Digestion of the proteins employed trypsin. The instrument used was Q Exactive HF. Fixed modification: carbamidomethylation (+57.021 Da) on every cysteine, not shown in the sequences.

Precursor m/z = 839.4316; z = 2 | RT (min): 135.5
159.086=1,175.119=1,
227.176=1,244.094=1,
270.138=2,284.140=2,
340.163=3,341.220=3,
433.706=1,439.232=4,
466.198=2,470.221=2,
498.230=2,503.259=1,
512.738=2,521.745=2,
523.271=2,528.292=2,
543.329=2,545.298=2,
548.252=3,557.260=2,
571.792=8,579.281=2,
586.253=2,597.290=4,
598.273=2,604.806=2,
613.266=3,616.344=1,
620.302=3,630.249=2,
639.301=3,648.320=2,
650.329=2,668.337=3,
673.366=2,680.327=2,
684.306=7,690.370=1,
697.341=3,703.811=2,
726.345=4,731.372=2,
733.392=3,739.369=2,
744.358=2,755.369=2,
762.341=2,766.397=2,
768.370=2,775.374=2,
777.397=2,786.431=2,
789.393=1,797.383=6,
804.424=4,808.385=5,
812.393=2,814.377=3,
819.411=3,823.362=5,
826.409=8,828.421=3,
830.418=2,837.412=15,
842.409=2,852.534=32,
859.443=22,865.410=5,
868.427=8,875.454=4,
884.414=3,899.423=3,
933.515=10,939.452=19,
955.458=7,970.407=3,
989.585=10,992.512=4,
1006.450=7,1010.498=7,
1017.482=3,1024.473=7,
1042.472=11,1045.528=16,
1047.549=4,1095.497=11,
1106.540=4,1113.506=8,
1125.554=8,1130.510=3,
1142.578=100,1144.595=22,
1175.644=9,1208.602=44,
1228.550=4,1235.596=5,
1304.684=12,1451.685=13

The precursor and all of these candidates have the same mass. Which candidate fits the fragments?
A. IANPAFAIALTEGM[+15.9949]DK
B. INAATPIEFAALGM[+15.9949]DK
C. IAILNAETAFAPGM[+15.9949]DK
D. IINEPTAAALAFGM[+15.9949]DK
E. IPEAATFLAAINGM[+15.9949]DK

IINEPTAAALAFGM[+15.9949]DK, choice D. How many b and y ions does each candidate match? 1 for A, 4 for B, 1 for C, 13 for D and 1 for E.

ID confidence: 99%
Fragment ions: 1208.602: y12, 1144.595: y12-CH4SO, 939.452: y9, 1451.685: y14, 868.427: y8, 1010.498: y10, 684.306: y6, 797.383: y7, 726.345: y14++, 804.424: y8-CH4SO, 1047.549: y11-CH4SO, 613.266: y5, 620.302: y6-CH4SO, 341.220: b3, 733.392: y7-CH4SO, 830.418: precursor-H2O++, 466.198: y4, 604.806: y12++, 227.176: b2
Likely interfering peptide: SAPGGQVTQSEASAVPWWQQNVGK, charge 3, m/z 838.08; its peaks: 498.230: b6, 673.366: y6, 826.409: b9, 859.443: y7, 1045.528: y8, 1142.578: y9